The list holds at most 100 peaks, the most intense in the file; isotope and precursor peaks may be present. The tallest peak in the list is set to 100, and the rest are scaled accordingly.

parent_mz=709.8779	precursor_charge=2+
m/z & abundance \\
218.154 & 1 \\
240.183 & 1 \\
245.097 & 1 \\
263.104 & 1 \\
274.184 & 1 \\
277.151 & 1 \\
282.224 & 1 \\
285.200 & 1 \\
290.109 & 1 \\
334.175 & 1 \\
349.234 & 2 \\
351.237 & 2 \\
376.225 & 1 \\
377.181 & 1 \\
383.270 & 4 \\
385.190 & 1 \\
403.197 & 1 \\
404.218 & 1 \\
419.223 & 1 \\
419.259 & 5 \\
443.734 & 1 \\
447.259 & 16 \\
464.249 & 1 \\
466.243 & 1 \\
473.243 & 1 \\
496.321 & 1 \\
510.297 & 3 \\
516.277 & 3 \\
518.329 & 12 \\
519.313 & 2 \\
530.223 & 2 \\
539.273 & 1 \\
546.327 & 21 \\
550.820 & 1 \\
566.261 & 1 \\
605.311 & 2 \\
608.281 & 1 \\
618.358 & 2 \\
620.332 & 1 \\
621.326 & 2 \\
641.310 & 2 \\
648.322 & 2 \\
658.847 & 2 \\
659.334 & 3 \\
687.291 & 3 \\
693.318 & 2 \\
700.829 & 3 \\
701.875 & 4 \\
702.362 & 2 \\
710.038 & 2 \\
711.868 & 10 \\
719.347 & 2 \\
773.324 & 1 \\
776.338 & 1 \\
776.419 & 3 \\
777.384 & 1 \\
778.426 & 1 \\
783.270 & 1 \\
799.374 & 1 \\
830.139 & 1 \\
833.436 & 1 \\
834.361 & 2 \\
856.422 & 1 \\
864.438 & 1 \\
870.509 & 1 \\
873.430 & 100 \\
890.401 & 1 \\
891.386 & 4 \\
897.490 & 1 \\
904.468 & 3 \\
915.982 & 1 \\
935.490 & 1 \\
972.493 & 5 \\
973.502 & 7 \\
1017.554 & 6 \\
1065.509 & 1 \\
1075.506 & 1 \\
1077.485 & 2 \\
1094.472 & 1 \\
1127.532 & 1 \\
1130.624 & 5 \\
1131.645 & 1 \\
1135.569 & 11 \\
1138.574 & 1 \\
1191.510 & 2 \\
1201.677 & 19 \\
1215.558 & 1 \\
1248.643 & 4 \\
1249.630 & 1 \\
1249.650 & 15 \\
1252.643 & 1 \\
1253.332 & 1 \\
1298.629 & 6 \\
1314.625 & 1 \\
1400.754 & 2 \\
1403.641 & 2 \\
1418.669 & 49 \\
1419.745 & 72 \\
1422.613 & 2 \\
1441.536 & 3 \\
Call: AVLYVPGNDEK(+86.04)K
Est. probability: 50%
Other contenders: AVLYVPGNDEKK(+86.04) - 40%
Source protein: Citramalyl-CoA lyase, mitochondrial (Clybl, Q8R4N0) | Residues: 45-56 | Observed mass: 1417.741 Da
Ion assignments, assuming the first:
447.26,b4
518.33,a5
546.33,b5
605.31,y4
719.35,y5
873.43,y7
972.49,y8
1135.57,y9
1248.64,y10

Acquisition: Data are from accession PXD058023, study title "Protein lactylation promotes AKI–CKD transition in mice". Organism(s): Mus musculus. Experimental condition: material: kidney. The digestion used trypsin. The instrument used was timsTOF Pro. The peak lists were processed by MaxQuant, which moves fragments of known charge to their 1+ m/z.